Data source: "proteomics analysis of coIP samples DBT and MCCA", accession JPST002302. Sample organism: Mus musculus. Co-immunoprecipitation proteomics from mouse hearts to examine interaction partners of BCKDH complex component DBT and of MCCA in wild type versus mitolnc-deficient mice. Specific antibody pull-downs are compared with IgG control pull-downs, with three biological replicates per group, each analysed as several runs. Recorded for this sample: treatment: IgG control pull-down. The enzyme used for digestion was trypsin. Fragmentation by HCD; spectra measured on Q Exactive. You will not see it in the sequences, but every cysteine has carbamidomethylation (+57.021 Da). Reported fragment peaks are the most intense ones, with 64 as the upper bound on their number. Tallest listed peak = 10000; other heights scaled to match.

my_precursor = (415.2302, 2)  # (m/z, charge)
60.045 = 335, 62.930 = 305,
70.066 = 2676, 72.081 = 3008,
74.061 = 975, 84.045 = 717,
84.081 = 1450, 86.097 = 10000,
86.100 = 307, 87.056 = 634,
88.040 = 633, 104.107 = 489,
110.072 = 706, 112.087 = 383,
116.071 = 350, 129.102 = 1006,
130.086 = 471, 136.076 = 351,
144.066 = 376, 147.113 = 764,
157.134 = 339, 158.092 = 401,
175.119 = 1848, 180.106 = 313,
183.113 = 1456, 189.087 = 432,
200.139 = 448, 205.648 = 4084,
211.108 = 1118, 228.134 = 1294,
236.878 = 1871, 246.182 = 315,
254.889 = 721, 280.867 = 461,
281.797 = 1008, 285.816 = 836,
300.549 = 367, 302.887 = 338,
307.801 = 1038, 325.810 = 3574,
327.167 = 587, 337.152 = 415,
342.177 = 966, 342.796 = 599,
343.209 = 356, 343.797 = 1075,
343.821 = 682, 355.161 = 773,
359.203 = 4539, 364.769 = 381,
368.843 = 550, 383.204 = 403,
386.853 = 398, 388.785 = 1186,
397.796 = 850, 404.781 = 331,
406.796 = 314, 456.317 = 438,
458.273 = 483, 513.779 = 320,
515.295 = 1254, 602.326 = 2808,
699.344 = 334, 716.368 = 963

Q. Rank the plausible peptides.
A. LNSGVPSR - very high

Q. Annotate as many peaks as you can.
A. 175.119 -> y(1); 359.203 -> y(3); 458.273 -> y(4); 515.295 -> y(5); 602.326 -> y(6); 716.368 -> y(7); 228.134 -> b(2); 158.092 -> y(1)-NH3; 342.177 -> y(3)-NH3; 699.344 -> y(7)-NH3; 211.108 -> b(2)-NH3; 355.161 -> b(4)-NH3; 200.139 -> a(2); 60.045 -> immonium S; 70.066 -> immonium P; 72.081 -> immonium V; 86.097 -> immonium L/I; 87.056 -> immonium N; 112.087 -> immonium R-NH3

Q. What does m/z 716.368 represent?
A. m/z 716.368 is due to y(7), that is, the last 7 residues (NSGVPSR), charge 1+.